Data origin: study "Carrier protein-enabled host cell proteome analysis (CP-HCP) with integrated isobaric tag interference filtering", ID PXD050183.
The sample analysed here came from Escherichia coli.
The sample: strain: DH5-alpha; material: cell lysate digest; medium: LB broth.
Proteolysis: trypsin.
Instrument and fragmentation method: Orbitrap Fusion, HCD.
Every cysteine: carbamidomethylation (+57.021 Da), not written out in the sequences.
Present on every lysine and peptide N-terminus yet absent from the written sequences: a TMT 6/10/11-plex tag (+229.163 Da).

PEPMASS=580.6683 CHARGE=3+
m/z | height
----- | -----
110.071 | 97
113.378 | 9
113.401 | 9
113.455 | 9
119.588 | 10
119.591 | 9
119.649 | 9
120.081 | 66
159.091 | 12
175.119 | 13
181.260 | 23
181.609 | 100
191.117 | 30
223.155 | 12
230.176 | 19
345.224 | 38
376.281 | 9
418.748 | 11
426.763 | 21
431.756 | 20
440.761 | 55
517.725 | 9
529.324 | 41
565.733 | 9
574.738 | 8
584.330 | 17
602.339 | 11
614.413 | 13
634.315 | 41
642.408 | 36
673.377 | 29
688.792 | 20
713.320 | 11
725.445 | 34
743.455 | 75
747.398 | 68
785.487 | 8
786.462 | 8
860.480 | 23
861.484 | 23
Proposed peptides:
  ELGITHIISSDLGR | 0.99
Modified residues: only the fixed ones | Formula: C73[13C]4H131N20[15N]O24 | Protein: Probable phosphoglycerate mutase GpmB (gpmB, P0A7A3) | Residues: 45-58 | Observed mass: 1738.983 Da
Fragment annotation:
y1 +R 175.119
y3 +LG 345.224
y6 +SSD 634.315
y7 +I 747.398
y8 +I 860.480
b3 +ELG 529.324
b4 +I 642.408
b5 +T 743.455
b6++ +H 440.761
b5-H2O 725.445
b6-H2O++ 431.756
immonium H 110.071
y8 iso1 861.484